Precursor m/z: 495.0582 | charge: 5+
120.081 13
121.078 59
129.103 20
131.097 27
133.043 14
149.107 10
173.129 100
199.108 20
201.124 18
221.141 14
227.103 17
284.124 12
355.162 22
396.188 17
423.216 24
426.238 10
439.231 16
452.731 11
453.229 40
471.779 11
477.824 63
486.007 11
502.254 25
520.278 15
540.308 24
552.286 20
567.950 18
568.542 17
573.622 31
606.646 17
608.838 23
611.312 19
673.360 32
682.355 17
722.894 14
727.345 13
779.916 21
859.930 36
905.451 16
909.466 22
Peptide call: none found

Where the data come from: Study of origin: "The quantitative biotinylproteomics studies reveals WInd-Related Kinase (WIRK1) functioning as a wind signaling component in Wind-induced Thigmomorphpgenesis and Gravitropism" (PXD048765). The sample under study is from Arabidopsis thaliana. Sample details: material: aerial parts; treatment: wind 4 m/s for 5 min; genotype: MKK1-TurboID transgenic. Acquisition was done on Orbitrap Fusion Lumos.